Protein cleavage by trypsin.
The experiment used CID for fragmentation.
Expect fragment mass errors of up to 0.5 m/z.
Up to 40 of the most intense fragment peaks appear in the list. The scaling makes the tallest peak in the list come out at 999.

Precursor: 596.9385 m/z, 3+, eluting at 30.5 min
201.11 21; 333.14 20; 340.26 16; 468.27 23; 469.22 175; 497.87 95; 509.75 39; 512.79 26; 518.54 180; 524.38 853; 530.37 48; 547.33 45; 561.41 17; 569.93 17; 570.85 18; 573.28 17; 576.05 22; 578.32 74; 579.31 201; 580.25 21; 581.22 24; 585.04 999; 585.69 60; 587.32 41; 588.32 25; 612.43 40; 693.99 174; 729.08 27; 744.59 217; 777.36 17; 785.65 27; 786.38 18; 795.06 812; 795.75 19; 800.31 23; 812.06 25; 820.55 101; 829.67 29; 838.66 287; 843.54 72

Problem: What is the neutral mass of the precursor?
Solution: With 1.00728 as the proton mass, (m/z − 1.00728) × 3 = 1787.794 Da.

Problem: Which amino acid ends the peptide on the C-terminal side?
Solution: Lysine, symbol K.

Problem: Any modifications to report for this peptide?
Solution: No.

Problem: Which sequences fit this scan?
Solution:
* ISTTYNDNRFEDGEK (prob. 0.99)

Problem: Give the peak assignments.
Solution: 497.87 is y8++, 612.43 is y10++, 693.99 is y11++, 744.59 is y12++, 795.06 is y13++, 530.37 is y13+++, 838.66 is y14++, 201.11 is b2, 729.08 is b12++, 524.38 is b9-H2O++ or y13-H2O+++

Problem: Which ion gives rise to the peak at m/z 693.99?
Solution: The m/z 693.99 peak is y11++, meaning the last 11 residues (YNDNRFEDGEK), charge 2+.